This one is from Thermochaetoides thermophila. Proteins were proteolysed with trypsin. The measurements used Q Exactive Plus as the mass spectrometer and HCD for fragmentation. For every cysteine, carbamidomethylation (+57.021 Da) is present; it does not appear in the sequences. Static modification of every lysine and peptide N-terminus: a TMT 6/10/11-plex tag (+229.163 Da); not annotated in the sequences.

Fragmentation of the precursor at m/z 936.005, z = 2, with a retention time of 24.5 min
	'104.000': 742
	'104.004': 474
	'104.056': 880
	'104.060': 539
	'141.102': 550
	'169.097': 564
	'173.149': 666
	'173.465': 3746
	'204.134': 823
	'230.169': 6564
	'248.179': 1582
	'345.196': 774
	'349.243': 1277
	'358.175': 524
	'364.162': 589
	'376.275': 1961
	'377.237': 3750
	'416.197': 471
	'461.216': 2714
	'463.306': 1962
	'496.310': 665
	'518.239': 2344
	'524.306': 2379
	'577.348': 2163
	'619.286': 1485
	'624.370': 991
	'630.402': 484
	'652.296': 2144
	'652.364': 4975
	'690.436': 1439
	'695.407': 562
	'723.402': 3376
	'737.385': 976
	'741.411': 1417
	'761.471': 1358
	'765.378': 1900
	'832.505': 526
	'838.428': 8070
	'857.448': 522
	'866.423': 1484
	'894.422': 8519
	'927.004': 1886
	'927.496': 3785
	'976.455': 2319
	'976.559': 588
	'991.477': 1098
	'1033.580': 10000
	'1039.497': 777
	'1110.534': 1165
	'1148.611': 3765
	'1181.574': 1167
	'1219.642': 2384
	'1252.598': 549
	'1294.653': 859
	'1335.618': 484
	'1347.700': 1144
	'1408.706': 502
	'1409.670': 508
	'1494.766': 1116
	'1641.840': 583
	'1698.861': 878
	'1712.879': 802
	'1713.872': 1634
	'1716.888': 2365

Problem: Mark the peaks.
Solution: 376.275 is y1 +K | 463.306 is y2 +S | 577.348 is y3 +N | 690.436 is y4 +L | 761.471 is y5 +A | 832.505 is y6 +A | 976.559 is y8 +GS | 1033.580 is y9 +G | 1148.611 is y10 +N(deam) | 1219.642 is y11 +A | 1347.700 is y12 +Q | 1494.766 is y13 +F | 377.237 is b1 +F | 524.306 is b2 +F | 652.364 is b3 +Q | 723.402 is b4 +A | 838.428 is b5 +N(deam) | 1039.497 is b8 +GGS | 1110.534 is b9 +A | 1181.574 is b10 +A | 1294.653 is b11 +L | 1408.706 is b12 +N | 349.243 is a1 | 496.310 is a2 | 624.370 is a3 | 695.407 is a4 | 927.004 is p-H2O++ | 927.496 is p-NH3++ | 230.169 is cleaved tag

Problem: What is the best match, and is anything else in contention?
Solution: FFQAN(deam)GGSAALNSK, almost certain

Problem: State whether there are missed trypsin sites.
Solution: None were missed.